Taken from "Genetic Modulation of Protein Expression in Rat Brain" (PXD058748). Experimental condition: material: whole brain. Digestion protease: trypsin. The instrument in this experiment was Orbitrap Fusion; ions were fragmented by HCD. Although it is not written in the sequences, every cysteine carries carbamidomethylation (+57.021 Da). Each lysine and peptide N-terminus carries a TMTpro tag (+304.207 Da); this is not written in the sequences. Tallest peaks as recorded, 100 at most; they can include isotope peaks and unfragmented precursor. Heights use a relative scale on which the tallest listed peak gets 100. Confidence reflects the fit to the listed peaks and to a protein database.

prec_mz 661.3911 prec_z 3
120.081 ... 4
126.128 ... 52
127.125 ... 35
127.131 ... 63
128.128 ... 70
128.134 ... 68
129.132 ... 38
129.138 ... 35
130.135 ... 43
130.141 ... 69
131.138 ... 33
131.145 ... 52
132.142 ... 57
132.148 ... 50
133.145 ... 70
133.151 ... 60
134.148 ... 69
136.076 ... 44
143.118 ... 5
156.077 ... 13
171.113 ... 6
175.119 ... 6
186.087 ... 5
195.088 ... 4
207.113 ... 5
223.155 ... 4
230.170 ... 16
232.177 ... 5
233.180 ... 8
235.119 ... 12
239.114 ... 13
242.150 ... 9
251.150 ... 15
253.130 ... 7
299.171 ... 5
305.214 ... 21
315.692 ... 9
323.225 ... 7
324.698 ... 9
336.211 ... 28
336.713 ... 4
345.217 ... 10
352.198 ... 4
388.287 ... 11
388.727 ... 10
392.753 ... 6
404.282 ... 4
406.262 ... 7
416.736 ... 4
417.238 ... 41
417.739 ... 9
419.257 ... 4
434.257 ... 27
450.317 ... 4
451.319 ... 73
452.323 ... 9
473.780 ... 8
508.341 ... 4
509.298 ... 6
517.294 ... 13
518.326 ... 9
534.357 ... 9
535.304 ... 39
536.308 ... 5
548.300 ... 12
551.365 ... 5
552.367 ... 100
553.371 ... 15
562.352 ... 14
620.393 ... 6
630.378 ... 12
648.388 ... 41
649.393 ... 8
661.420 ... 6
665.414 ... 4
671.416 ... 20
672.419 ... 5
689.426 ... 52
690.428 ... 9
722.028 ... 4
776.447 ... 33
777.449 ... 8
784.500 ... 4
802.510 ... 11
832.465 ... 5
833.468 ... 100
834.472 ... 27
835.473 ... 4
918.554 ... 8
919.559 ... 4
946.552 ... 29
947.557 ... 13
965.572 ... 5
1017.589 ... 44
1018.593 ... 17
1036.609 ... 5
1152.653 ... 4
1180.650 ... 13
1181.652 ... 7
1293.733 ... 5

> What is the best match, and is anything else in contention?
ETLQGLAYLHTK (near certain)

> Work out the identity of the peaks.
tag reporter at 126.128, tag reporter at 127.125, tag reporter at 127.131, tag reporter at 128.128, tag reporter at 128.134, tag reporter at 129.132, tag reporter at 129.138, tag reporter at 130.135, tag reporter at 130.141, tag reporter at 131.138, tag reporter at 131.145, tag reporter at 132.142, tag reporter at 132.148, tag reporter at 133.145, tag reporter at 133.151, tag reporter at 134.148, immonium Y at 136.076, int. GL-CO at 143.118, int. GL at 171.113, int. QG at 186.087, int. LH-CO at 223.155, int. HT at 239.114, int. LQ at 242.150, int. LH at 251.150, int. LQG at 299.171, tag ion at 305.214, y3-H2O++ at 336.211, y3-H2O++ isotope at 336.713, y3++ at 345.217, int. LHT at 352.198, y4-H2O++ at 392.753, a1 at 406.262, b1 at 434.257, y1 at 451.319, y1 isotope at 452.323, b2-H2O at 517.294, y2-H2O at 534.357, b2 at 535.304, b2 isotope at 536.308, y2 at 552.367, y2 isotope at 553.371, a3 at 620.393, b3-H2O at 630.378, b3 at 648.388, b3 isotope at 649.393, y3-H2O at 671.416, y3-H2O isotope at 672.419, y3 at 689.426, y3 isotope at 690.428, b4 at 776.447, b4 isotope at 777.449, y4-H2O at 784.500, y4 at 802.510, b5 at 833.468, b5 isotope at 834.472, b5 2nd isotope at 835.473, a6 at 918.554, a6 isotope at 919.559, b6 at 946.552, b6 isotope at 947.557, y5 at 965.572, b7 at 1017.589, b7 isotope at 1018.593, y6 at 1036.609, a8 at 1152.653, b8 at 1180.650, b8 isotope at 1181.652, b9 at 1293.733